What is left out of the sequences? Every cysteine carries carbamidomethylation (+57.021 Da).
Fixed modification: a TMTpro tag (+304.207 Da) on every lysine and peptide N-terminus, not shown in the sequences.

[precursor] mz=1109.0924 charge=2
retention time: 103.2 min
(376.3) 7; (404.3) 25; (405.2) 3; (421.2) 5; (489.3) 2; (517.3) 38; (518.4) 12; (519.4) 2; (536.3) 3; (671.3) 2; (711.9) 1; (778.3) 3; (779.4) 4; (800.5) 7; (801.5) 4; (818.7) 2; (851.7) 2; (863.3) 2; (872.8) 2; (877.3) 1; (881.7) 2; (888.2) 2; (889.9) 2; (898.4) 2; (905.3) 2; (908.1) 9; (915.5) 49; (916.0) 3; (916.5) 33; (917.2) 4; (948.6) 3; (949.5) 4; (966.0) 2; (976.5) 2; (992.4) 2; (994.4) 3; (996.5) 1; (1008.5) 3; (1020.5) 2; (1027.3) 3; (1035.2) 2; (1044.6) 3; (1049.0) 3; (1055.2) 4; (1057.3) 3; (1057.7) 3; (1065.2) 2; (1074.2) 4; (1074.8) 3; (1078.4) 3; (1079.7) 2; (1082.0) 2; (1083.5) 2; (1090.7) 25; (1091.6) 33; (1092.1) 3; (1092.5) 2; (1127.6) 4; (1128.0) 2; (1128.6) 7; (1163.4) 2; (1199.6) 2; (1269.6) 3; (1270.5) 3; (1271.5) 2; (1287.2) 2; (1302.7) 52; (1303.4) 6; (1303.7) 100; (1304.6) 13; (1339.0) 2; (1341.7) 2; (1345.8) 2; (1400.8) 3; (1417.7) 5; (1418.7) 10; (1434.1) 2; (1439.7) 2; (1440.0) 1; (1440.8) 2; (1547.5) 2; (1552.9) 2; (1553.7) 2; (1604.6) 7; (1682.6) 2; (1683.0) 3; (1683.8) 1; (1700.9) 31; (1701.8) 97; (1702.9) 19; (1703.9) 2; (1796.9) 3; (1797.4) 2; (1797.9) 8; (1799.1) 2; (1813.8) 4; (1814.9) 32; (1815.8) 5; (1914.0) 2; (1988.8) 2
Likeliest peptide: VLPGEDPDAAAVLEDVFR - near certain
Mods: only the fixed ones; Explained intensity: 36%; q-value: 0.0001; Stretches of unproven order: P3-G4, P7-D8, A11-V12, V16-R18
Fragment annotation:
m/z 421.2: y3
m/z 536.3: y4
m/z 778.3: y6
m/z 948.6: y8
m/z 1090.7: y10
m/z 1302.7: y12
m/z 1417.7: y13
m/z 1700.9: y16
m/z 1813.8: y17
m/z 404.3: b1
m/z 517.3: b2
m/z 671.3: b4
m/z 800.5: b5
m/z 915.5: b6
m/z 1127.6: b8
m/z 1269.6: b10
m/z 1552.9: b13
m/z 1400.8: y13-NH3
m/z 994.4: b7-H2O
m/z 376.3: a1
m/z 405.2: b1 13C
m/z 518.4: b2 13C
m/z 801.5: b5 13C
m/z 1270.5: b10 13C
m/z 1553.7: b13 13C

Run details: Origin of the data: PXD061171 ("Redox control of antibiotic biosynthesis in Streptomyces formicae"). Taxonomy: Streptomyces formicae. Sample conditions: material: whole-cell biomass; medium: SFM agar; time: 5 days growth. Enzyme used for proteolysis: trypsin. Instrument used: Orbitrap Eclipse. Fragmentation used: CID. Low-resolution MS/MS; allow 0.5 m/z on fragment masses.